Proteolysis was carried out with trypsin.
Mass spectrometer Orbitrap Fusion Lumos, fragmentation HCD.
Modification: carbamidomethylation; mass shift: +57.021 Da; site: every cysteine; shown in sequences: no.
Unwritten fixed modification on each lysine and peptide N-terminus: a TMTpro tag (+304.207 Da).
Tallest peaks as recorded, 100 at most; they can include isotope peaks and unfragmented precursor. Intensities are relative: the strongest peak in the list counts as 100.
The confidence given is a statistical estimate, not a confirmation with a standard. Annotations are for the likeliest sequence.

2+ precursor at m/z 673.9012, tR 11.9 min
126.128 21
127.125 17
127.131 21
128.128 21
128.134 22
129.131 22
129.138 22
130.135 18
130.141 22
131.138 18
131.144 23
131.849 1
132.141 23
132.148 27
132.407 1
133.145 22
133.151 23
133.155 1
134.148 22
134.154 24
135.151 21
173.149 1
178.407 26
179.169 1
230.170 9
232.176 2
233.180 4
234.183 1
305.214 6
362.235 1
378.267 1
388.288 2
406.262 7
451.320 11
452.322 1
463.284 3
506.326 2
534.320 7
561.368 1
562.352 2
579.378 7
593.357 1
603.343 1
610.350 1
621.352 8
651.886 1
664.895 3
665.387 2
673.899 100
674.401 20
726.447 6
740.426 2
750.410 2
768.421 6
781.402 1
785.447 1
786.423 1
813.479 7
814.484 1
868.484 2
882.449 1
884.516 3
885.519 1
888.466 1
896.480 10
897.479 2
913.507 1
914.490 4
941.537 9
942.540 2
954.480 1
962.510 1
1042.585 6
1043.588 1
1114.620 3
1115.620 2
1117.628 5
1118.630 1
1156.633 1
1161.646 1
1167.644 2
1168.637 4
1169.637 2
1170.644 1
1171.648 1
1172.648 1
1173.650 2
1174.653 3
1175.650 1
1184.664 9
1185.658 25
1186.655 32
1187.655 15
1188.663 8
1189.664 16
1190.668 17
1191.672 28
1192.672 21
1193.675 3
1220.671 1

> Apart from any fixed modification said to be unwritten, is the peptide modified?
No, none to report.

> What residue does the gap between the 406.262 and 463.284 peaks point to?
Gap 57.022: glycine (G), residue mass 57.021.

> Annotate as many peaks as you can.
451.320 y1 +K
579.378 y2 +Q
726.447 y3 +F
813.479 y4 +S
884.516 y5 +A
941.537 y6 +G
406.262 b1 +T
463.284 b2 +G
534.320 b3 +A
621.352 b4 +S
768.421 b5 +F
896.480 b6 +Q
561.368 y2-H2O
562.352 y2-NH3
603.343 b4-H2O
750.410 b5-H2O
378.267 a1
506.326 a3
593.357 a4
740.426 a5
868.484 a6
664.895 parent-H2O 2+
665.387 parent-NH3 2+
673.899 parent 2+
305.214 cleaved tag
126.128 tag reporter
127.125 tag reporter
127.131 tag reporter
128.128 tag reporter
128.134 tag reporter
129.131 tag reporter
129.138 tag reporter
130.135 tag reporter
130.141 tag reporter
131.138 tag reporter
131.144 tag reporter
132.141 tag reporter
132.148 tag reporter
133.145 tag reporter
133.151 tag reporter
133.155 tag reporter
134.148 tag reporter
134.154 tag reporter
135.151 tag reporter
452.322 y1 13C
674.401 parent 2+ 13C
814.484 y4 13C
885.519 y5 13C
897.479 b6 13C
942.540 y6 13C

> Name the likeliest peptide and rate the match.
TGASFQK
ID confidence: almost certain, 99%

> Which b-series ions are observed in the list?
b1, b2, b3, b4, b5 and b6.